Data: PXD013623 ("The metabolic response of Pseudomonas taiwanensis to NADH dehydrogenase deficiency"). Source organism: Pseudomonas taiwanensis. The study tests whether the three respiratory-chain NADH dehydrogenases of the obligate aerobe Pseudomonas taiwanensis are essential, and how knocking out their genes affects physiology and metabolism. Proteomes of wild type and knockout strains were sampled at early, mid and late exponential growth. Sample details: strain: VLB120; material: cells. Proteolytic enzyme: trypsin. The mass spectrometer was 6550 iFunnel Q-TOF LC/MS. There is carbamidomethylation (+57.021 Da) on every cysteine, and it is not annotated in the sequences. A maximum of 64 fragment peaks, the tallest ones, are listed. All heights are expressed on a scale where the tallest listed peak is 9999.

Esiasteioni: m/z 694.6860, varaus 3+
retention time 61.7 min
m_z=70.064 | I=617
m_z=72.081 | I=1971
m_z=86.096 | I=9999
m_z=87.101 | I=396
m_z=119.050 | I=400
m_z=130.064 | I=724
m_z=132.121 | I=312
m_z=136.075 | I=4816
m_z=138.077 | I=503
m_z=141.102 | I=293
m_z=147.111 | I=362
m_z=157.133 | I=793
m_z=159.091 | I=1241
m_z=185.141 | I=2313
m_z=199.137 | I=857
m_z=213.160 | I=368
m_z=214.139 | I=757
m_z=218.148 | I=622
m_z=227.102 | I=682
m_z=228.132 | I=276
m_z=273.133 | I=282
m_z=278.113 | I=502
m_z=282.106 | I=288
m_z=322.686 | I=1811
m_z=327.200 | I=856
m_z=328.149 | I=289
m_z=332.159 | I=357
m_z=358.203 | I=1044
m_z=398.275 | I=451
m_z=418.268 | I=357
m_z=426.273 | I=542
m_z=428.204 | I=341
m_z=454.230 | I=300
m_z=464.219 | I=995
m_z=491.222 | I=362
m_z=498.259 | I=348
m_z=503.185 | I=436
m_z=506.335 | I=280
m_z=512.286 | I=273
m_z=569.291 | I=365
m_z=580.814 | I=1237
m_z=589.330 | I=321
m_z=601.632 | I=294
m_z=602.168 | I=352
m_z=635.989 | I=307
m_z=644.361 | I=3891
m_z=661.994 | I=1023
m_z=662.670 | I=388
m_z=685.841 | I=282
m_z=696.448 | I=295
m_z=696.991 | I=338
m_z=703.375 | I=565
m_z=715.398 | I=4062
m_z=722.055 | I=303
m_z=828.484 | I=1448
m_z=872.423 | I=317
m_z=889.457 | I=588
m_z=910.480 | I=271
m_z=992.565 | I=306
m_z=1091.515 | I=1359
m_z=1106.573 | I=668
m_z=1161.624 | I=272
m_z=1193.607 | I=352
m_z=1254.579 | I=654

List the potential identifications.
  VLNVYNWSDYIAPETVAK (90%)
  VLNVYNWSDYIAPDTIAK (5%)
Another sequence also explains some of the peaks.

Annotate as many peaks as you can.
86.096 = immonium L/I | 136.075 = immonium Y | 715.398 = y7 | 644.361 = y6 | 72.081 = immonium V | 322.686 = y6^2 | 828.484 = y8 | 1091.515 = b9 | 159.091 = immonium W | 358.203 = y7^2 | 327.200 = b3 | 227.102 = int. PE | 1106.573 = y10 | 1254.579 = b10 | 218.148 = y2 | 70.064 = immonium P | 889.457 = b7 | 703.375 = b6 | 426.273 = b4 | 278.113 = int. YN | 398.275 = a4 | 503.185 = int. NWSD | 87.101 = immonium L/I M+1 | 213.160 = b2 | 147.111 = y1 | 491.222 = int. NVYN | 418.268 = y4 | 1193.607 = y11 | 498.259 = int. PETVA | 589.330 = b5 | 872.423 = b7-NH3 | 328.149 = int. PET